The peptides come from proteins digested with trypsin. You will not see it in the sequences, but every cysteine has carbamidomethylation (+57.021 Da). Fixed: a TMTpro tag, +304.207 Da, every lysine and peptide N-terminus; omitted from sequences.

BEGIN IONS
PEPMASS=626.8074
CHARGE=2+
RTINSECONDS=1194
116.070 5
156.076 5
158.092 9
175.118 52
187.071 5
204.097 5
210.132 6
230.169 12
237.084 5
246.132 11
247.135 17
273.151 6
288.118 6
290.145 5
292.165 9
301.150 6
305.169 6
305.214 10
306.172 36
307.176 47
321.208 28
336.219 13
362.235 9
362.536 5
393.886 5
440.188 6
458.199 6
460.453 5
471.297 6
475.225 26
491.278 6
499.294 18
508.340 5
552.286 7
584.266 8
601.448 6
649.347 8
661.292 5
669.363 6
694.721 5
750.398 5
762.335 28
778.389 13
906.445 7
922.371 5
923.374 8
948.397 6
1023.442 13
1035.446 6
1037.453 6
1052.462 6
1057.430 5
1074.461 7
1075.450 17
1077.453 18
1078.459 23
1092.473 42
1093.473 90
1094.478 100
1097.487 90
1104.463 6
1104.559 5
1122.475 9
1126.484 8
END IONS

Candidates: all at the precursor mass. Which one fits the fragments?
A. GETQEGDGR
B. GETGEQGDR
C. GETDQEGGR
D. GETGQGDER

Choice B (GETGEQGDR).

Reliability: 99%
Fragment matches:
158.092 → y1-NH3
175.118 → y1
290.145 → y2
305.214 → cleaved tag
362.235 → b1
458.199 → y4-NH3
475.225 → y4
491.278 → b2
649.347 → b4
661.292 → y6
750.398 → a5
762.335 → y7
778.389 → b5
906.445 → b6